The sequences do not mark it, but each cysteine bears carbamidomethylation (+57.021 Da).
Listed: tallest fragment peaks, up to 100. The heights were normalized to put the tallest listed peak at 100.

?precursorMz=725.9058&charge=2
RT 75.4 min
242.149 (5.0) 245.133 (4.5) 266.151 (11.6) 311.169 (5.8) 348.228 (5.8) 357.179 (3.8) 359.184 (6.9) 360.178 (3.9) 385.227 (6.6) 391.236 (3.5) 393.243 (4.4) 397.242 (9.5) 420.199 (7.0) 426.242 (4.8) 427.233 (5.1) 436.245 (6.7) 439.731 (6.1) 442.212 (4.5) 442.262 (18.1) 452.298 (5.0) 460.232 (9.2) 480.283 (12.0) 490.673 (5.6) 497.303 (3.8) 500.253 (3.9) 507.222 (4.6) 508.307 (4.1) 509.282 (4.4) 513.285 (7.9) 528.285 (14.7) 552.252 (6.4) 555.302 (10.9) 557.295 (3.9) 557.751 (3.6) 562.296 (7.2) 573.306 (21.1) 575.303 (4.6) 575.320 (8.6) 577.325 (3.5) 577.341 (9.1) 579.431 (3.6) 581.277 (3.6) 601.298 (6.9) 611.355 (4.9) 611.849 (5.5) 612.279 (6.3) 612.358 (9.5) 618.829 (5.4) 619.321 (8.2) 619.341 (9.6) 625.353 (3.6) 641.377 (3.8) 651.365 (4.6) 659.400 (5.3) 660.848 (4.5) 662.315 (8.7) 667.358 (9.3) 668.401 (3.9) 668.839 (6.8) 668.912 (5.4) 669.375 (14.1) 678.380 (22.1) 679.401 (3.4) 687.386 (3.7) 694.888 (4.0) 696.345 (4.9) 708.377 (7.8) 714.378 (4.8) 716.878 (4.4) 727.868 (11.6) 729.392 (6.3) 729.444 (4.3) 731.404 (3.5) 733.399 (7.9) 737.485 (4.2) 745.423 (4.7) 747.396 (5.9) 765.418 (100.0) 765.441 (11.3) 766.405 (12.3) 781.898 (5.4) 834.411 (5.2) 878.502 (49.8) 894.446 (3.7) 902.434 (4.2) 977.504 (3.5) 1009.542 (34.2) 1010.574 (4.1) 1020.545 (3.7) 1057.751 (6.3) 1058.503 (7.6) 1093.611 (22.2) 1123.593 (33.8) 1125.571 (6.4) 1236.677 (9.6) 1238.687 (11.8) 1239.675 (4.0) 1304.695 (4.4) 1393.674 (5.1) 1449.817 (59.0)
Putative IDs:
1. LTLNMISTSVMIK | 99%
Modified residues: none
Chemical formula: C63H115N15O19S2
Calculated monoisotopic mass: 1449.7935 Da
Precursor mass error: +2.4 ppm
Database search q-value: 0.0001
Organism: Flavobacterium johnsoniae
Neutral mass: 1449.797 Da
Fragment annotation:
| m/z | ion |
|---|---|
| 391.236 | y3 |
| 577.341 | y5 |
| 678.380 | y6 |
| 765.418 | y7 |
| 878.502 | y8 |
| 1009.542 | y9 |
| 1123.593 | y10 |
| 562.296 | y10(2+) |
| 1236.677 | y11 |
| 618.829 | y11(2+) |
| 669.375 | y12(2+) |
| 442.262 | b4 |
| 573.306 | b5 |
| 1304.695 | b12 |
| 747.396 | y7-18 |
| 660.848 | y12-17(2+) |
| 555.302 | b5-18 |

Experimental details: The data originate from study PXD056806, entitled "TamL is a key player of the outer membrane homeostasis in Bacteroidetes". The sample is from Flavobacterium johnsoniae. Experimental condition: medium: CYE medium. enzyme=trypsin. These spectra were measured on timsTOF Pro.